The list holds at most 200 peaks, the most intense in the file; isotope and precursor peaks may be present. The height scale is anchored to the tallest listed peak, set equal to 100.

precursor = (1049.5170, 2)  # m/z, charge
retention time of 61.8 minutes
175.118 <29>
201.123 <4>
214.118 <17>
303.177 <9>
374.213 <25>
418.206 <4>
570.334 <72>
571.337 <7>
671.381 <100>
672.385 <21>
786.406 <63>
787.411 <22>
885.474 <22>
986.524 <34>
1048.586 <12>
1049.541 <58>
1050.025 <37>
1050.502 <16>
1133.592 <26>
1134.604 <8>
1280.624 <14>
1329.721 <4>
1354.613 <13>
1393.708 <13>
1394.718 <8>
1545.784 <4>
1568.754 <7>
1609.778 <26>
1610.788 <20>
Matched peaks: y1 (175.118), y3 (303.177), y4 (374.213), y6 (570.334), y7 (671.381), y8 (786.406), y9 (885.474), y10 (986.524), y11 (1133.592), y12 (1280.624), y13 (1393.708), y15 (1609.778), b3 (214.118), y15-CH4SO (1545.784), internal-TV (201.123), y6 13C (571.337), y7 13C (672.385), y8 13C (787.411), y11 13C (1134.604), y13 13C (1394.718), y15 13C (1610.788)
Best hit: AAAAGFDTLM(ox)FTVDTPVAGAR (0.99)
Theoretical neutral mass: 2097.0201 Da
Precursor error: -0.3 ppm
Cleavages seen: 13 of 20
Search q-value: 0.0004
Observed mass: 2097.019 Da

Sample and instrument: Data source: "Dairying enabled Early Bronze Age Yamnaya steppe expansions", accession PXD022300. Sample details: organism: Homo sapiens; material: dental calculus (ancient). The enzyme used for digestion was trypsin. The instrument was Q Exactive HF.